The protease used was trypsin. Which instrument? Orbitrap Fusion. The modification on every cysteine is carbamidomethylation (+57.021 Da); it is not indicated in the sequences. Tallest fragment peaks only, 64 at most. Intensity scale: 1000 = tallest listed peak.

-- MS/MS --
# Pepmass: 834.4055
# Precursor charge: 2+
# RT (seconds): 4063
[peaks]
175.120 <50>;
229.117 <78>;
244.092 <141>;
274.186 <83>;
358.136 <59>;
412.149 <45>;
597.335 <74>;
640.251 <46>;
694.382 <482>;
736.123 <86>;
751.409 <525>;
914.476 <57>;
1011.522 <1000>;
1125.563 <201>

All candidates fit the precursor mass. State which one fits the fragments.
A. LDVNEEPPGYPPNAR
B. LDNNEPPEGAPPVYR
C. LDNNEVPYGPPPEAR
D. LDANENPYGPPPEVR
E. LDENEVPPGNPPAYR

D fits best. Match counts for b and y ions: 2 for A, 2 for B, 2 for C, 9 for D and 2 for E.

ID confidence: 99%
Annotation: {"1011.522": "y9", "751.409": "y7", "694.382": "y6", "1125.563": "y10", "244.092": "NE internal", "274.186": "y2", "229.117": "b2", "597.335": "y5", "358.136": "NEN internal", "914.476": "y8", "175.120": "y1", "640.251": "b6-NH3"}